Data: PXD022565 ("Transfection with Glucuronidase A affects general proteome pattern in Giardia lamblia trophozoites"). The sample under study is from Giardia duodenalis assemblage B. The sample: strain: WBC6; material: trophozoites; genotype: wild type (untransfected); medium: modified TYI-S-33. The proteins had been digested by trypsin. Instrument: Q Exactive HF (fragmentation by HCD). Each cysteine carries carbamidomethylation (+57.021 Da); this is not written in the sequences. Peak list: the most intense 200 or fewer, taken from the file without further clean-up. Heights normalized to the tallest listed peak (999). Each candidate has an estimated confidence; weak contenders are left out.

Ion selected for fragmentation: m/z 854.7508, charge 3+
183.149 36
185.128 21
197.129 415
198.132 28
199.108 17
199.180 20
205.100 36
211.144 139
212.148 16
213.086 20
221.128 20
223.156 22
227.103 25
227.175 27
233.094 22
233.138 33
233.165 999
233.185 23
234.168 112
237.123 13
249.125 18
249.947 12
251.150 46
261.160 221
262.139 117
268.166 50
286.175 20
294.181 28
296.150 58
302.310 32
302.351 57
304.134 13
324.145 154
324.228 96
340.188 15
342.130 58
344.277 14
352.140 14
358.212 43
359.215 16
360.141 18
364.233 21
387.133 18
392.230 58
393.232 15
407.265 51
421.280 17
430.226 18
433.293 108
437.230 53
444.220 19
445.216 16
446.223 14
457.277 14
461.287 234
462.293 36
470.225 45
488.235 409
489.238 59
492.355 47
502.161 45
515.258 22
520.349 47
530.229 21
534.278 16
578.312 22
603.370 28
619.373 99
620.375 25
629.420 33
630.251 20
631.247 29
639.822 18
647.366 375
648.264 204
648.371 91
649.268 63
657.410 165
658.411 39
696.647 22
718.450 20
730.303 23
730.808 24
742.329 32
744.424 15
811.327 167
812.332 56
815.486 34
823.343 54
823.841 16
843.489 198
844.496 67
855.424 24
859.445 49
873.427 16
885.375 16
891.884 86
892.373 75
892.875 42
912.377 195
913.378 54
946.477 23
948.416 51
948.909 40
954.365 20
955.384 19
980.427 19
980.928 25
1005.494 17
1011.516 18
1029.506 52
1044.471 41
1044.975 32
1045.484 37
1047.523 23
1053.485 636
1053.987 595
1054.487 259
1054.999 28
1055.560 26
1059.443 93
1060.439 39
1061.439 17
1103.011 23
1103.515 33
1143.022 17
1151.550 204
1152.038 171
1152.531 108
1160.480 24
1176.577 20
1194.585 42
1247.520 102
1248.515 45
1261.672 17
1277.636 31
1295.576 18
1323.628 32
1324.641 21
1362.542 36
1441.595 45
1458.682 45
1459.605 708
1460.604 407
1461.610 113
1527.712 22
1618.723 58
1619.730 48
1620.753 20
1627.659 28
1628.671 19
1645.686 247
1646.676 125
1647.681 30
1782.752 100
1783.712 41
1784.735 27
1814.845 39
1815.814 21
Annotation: 262.139 is y2; 488.235 is y4; 648.264 is y5; 811.327 is y6; 912.377 is y7; 1059.443 is y8; 530.229 is y8^2+; 1160.480 is y9; 1247.520 is y10; 1362.542 is y11; 1459.605 is y12; 730.303 is y12^2+; 1645.686 is y13; 823.343 is y13^2+; 1782.752 is y14; 891.884 is y14^2+; 948.416 is y15^2+; 1053.485 is y17^2+; 1103.011 is y18^2+; 1151.550 is y19^2+; 261.160 is b2; 358.212 is b3; 457.277 is b4; 470.225 is y4-18; 630.251 is y5-18; 631.247 is y5-17; 1441.595 is y12-18; 1627.659 is y13-18; 1044.471 is y17-18^2+; 1143.022 is y19-17^2+; 233.165 is a2; 183.149 is internal IP-28; 197.129 is internal PV; 199.108 is internal PE-28; 199.180 is internal LL-28; 211.144 is internal IP; 213.086 is internal PD; 221.128 is internal TF-28; 223.156 is internal LH-28; 227.103 is internal PE; 227.175 is internal LL; 249.125 is internal TF; 251.150 is internal LH; 294.181 is internal PVP; 296.150 is internal HW-28; 324.145 is internal HW; 324.228 is internal PLL; 342.130 is internal PED; 364.233 is internal LLH; 387.133 is internal CPE; 407.265 is internal IPVP; 437.230 is internal LHW; 461.287 is internal PLLH; 502.161 is internal CPED; 520.349 is internal PVPLL; 534.278 is internal LHWP; 647.366 is internal PLLHW; 657.410 is internal PVPLLH; 744.424 is internal PLLHWP; 198.132 is internal PV 13C; 212.148 is internal IP 13C; 234.168 is a2 13C; 359.215 is b3 13C; 462.293 is internal PLLH 13C; 489.238 is y4 13C; 648.371 is internal PLLHW 13C; 649.268 is y5 13C; 658.411 is internal PVPLLH 13C; 730.808 is y12^2+ 13C; 812.332 is y6 13C; 823.841 is y13^2+ 13C; 913.378 is y7 13C; 948.909 is y15^2+ 13C; 1044.975 is y17-18^2+ 13C; 1045.484 is y17-18^2+ 13C2; 1053.987 is y17^2+ 13C; 1054.487 is y17^2+ 13C2; 1060.439 is y8 13C; 1061.439 is y8 13C2; 1103.515 is y18^2+ 13C; 1248.515 is y10 13C; 1460.604 is y12 13C; 1461.610 is y12 13C2; 1628.671 is y13-18 13C; 1646.676 is y13 13C; 1647.681 is y13 13C2
Best hit: FIPVPLLHWPDSTFTYCPEDK
Confidence: almost certain
Other possibilities: nothing close
Theoretical neutral mass: 2561.2301 Da; Source protein: A-type flavoprotein lateral transfer candidate (QR46_4521, A0A132NN50); Location: 128-148